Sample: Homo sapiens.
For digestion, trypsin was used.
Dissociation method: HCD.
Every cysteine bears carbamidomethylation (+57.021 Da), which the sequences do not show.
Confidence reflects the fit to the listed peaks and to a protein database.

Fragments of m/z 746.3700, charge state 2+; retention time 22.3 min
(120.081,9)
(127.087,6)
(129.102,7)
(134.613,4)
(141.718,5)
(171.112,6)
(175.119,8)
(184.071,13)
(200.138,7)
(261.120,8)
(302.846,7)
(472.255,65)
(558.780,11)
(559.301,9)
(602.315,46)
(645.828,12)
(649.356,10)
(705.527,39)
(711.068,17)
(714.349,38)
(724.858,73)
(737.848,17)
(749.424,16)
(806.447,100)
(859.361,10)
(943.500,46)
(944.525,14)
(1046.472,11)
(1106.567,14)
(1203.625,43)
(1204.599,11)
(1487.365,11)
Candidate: [+43.0058]-SASPYHGFTIVNR, almost certain, 99%
Modifications: carbamylation on the N-terminus; Monoisotopic mass: 1490.7266 Da; Precursor error: -0.8 ppm; Explained intensity: 57%; Protein: mRNA-decapping enzyme 1A (DCP1A, Q9NPI6); Location: 60-72; Observed mass: 1490.725 Da; Residues the ladder does not order: S1-A2, F8-N12
Identified fragments: 120.081 = Imm-F | 175.119 = y1 | 184.071 = b2-H2O | 261.120 = a3 | 472.255 = y8^2 | 602.315 = y10^2 | 645.828 = y11^2 | 737.848 = p-NH3^2 | 749.424 = y6 | 806.447 = y7 | 943.500 = y8 | 1106.567 = y9 | 1203.625 = y10